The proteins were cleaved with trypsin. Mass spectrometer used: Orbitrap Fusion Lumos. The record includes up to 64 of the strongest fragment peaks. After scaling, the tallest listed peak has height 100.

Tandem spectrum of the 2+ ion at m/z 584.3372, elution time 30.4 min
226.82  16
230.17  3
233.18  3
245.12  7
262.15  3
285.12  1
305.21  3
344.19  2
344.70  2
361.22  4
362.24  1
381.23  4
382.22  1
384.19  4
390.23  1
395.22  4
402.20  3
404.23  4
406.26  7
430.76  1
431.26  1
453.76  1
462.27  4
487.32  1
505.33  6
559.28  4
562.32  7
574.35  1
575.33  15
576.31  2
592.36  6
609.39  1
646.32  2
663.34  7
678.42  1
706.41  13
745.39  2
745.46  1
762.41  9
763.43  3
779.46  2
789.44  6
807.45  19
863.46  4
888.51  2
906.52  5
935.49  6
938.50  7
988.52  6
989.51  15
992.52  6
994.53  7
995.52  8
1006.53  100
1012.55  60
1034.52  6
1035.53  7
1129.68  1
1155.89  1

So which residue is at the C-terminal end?
Residue: arginine (R).

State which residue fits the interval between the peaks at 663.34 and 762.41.
The spacing of 99.07 matches valine (V), whose residue mass is 99.07.

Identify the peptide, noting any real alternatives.
[TMTpro]-TVSNTVSR
Certainty: almost certain

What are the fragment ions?
y2-NH3 245.12, y2 262.15, cleaved tag 305.21, y3-NH3 344.19, y3 361.22, VSNT internal 402.20, b1 406.26, y4 462.27, b2-H2O 487.32, b2 505.33, y5-NH3 559.28, b3-H2O 574.35, precursor-H2O 2+ 575.33, y5 576.31, b3 592.36, y6-NH3 646.32, y6 663.34, b4 706.41, y7-NH3 745.39, y7 762.41, a5 779.46, b5-H2O 789.44, b5 807.45, b6-H2O 888.51, b6 906.52

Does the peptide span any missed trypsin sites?
None were missed.

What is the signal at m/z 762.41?
The ion at m/z 762.41 is y7, corresponding to the last 7 residues (VSNTVSR), charge 1+.

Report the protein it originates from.
Chemotaxis protein (Bd0663, Q6MQ24), residues 223 to 230.

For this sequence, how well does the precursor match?
The theoretical m/z is 584.3363, which gives an error of +1.6 ppm.